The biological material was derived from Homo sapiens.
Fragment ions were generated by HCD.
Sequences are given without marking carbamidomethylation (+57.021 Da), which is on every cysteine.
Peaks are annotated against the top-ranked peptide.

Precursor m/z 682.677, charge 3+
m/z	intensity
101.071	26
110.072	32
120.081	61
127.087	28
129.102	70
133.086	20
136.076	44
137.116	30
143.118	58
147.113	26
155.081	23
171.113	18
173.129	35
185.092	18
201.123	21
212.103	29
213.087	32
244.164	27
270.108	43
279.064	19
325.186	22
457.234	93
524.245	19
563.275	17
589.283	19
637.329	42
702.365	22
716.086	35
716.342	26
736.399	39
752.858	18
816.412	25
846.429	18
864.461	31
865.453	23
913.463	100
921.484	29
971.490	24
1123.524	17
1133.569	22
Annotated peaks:
mz,ion
147.113,y1 +K
244.164,y2 +P
589.283,y5 +EES
702.365,y6 +L
816.412,y7 +N
913.463,y8 +P
457.234,y8(2+)
563.275,y10(2+) +PD
171.113,b2 +GI
524.245,b5 +TDH
637.329,b6 +I
736.399,b7 +V
864.461,b8 +Q
921.484,b9 +G
1133.569,b11 +PD
129.102,y1-H2O
143.118,a2
127.087,internal-GP-CO
155.081,internal-GP
185.092,internal-SP
212.103,internal-PN
213.087,internal-PD
270.108,internal-GPD
325.186,internal-PNL
101.071,immonium Q
110.072,immonium H
Assignment: GITDHIVQGPDPNLEESPK, very strong
Share of listed intensity explained: 70%
Bonds covered: 12 of 18
Protein's organism: Homo sapiens